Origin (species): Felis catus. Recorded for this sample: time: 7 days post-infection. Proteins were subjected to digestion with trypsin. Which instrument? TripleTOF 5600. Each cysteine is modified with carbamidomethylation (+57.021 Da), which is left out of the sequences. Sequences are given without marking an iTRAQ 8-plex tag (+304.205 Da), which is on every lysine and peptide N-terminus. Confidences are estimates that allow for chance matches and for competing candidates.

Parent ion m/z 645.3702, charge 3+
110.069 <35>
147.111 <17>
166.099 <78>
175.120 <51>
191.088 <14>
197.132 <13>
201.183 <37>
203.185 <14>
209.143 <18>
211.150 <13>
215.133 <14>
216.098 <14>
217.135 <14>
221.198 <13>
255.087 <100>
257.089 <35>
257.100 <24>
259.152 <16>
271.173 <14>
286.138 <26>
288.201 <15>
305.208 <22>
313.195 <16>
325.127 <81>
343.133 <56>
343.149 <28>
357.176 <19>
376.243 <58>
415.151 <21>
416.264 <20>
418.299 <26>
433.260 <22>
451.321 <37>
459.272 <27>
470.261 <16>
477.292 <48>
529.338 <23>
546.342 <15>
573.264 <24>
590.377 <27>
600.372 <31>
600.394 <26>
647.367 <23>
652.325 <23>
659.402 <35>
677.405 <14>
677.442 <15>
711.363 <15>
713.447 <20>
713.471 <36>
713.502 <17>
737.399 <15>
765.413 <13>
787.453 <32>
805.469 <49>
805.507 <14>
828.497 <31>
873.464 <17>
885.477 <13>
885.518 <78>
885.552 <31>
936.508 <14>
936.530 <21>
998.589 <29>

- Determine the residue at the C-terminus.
  R, arginine.

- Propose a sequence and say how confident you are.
  1) ATLSQMLGDLALQLR	0.99

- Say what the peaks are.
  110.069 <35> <?>
147.111 <17> <?>
166.099 <78> <?>
175.120 <51> <y1>
191.088 <14> <?>
197.132 <13> <?>
201.183 <37> <?>
203.185 <14> <?>
209.143 <18> <?>
211.150 <13> <?>
215.133 <14> <?>
216.098 <14> <?>
217.135 <14> <?>
221.198 <13> <?>
255.087 <100> <?>
257.089 <35> <?>
257.100 <24> <?>
259.152 <16> <?>
271.173 <14> <y2-NH3>
286.138 <26> <internal LGD>
288.201 <15> <y2>
305.208 <22> <cleaved tag>
313.195 <16> <?>
325.127 <81> <?>
343.133 <56> <?>
343.149 <28> <?>
357.176 <19> <internal GDLA>
376.243 <58> <b1>
415.151 <21> <?>
416.264 <20> <y3>
418.299 <26> <?>
433.260 <22> <?>
451.321 <37> <?>
459.272 <27> <?>
470.261 <16> <?>
477.292 <48> <b2>
529.338 <23> <y4>
546.342 <15> <?>
573.264 <24> <?>
590.377 <27> <b3>
600.372 <31> <y5>
600.394 <26> <?>
647.367 <23> <?>
652.325 <23> <?>
659.402 <35> <b4-H2O>
677.405 <14> <b4>
677.442 <15> <?>
711.363 <15> <?>
713.447 <20> <?>
713.471 <36> <y6>
713.502 <17> <?>
737.399 <15> <?>
765.413 <13> <?>
787.453 <32> <b5-H2O>
805.469 <49> <b5>
805.507 <14> <?>
828.497 <31> <y7>
873.464 <17> <?>
885.477 <13> <?>
885.518 <78> <y8>
885.552 <31> <?>
936.508 <14> <b6>
936.530 <21> <?>
998.589 <29> <y9>

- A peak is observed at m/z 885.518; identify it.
  The ion y8 gives the peak at m/z 885.518; it corresponds to the last 8 residues (GDLALQLR), charge 1+.